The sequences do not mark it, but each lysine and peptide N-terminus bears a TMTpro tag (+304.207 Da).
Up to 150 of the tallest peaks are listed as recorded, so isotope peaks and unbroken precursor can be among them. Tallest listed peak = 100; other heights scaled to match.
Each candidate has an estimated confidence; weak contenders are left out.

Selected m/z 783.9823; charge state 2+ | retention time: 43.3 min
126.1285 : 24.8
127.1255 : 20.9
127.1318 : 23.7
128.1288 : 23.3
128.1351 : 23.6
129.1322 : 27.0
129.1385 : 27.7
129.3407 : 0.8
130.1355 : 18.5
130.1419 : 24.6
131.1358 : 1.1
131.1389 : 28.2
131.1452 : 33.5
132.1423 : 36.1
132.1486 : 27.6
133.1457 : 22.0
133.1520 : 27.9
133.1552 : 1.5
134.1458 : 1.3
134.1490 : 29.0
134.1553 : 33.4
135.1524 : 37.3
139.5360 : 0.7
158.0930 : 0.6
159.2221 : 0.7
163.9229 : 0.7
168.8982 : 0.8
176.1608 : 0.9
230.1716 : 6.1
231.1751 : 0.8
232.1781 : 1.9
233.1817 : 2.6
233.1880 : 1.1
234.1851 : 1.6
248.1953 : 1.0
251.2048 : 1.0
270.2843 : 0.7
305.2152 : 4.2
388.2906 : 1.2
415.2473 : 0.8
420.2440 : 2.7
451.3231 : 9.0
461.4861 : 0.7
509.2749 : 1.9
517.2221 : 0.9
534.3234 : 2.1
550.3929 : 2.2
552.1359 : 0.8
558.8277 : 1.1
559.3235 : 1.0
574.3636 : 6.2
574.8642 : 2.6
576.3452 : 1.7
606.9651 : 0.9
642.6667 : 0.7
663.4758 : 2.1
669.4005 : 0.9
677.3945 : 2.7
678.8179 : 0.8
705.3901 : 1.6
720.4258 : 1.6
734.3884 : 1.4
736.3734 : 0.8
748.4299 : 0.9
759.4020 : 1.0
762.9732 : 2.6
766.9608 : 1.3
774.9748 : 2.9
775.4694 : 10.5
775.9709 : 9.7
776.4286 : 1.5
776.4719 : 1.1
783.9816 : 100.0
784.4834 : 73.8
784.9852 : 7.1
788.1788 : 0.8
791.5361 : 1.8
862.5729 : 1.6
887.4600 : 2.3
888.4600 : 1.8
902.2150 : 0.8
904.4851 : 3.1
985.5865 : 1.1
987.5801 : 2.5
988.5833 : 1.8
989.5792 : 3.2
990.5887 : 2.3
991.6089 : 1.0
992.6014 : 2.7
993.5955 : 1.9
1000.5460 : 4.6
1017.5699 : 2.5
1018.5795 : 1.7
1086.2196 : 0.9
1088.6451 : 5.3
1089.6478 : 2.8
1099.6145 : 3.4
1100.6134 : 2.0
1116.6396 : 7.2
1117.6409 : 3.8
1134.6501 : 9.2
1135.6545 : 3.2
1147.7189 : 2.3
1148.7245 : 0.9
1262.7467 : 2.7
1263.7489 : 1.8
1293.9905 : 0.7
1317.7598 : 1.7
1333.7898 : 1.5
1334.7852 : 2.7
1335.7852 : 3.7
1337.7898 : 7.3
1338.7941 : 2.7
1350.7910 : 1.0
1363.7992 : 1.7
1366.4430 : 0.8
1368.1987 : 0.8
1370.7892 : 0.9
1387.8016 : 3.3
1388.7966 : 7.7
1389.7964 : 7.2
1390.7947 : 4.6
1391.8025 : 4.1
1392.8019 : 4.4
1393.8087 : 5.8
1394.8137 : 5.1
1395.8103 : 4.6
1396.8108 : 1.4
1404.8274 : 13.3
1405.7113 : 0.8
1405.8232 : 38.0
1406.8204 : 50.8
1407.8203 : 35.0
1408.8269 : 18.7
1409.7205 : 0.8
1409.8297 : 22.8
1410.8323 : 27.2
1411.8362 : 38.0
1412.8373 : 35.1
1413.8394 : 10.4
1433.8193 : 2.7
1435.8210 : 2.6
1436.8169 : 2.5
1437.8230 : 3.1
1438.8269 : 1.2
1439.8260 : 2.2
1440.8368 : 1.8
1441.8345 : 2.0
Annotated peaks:
y1 +K: 451.3231
y2 +V: 550.3929
y3 +L: 663.4758
y4 +Q: 791.5361
y5 +A: 862.5729
y6 +E: 991.6089
y7 +R: 1147.7189
y7 2+: 574.3636
b1 +D: 420.2440
b2 +R: 576.3452
b3 +E: 705.3901
b4 +A: 776.4286
b5 +Q: 904.4851
b6 +L: 1017.5699
b7 +V: 1116.6396
b7 2+: 558.8277
b4-NH3: 759.4020
b5-NH3: 887.4600
b6-NH3: 1000.5460
b7-NH3: 1099.6145
a3: 677.3945
a4: 748.4299
a6: 989.5792
a7: 1088.6451
precursor-H2O 2+: 774.9748
precursor-NH3 2+: 775.4694
precursor 2+: 783.9816
whole tag: 305.2152
reporter ion: 126.1285
reporter ion: 127.1255
reporter ion: 127.1318
reporter ion: 128.1288
reporter ion: 128.1351
reporter ion: 129.1322
reporter ion: 129.1385
reporter ion: 130.1355
reporter ion: 130.1419
reporter ion: 131.1358
reporter ion: 131.1389
reporter ion: 131.1452
reporter ion: 132.1423
reporter ion: 132.1486
reporter ion: 133.1457
reporter ion: 133.1520
reporter ion: 133.1552
reporter ion: 134.1458
reporter ion: 134.1490
reporter ion: 134.1553
reporter ion: 135.1524
y7 2+ 13C: 574.8642
precursor-NH3 2+ 13C: 775.9709
precursor-NH3 2+ 13C2: 776.4719
precursor 2+ 13C: 784.4834
precursor 2+ 13C2: 784.9852
b5-NH3 13C: 888.4600
a6 13C: 990.5887
b6 13C: 1018.5795
a7 13C: 1089.6478
b7-NH3 13C: 1100.6134
b7 13C: 1117.6409
y7 13C: 1148.7245
What it could be:
1. DREAQLVK - 99%
Mods: only the fixed ones | Formula: C56[13C]14H121N15[15N]4O20 | Theoretical neutral mass: 1565.9386 Da | Precursor error: +7.3 ppm | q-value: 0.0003

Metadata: Sample source (organism): Mus musculus. Recorded for this sample: run type: fraction series; material: cerebellum; fraction: 64. The peptides come from proteins digested with trypsin. Note that the data were acquired on Orbitrap Exploris 480 with HCD fragmentation.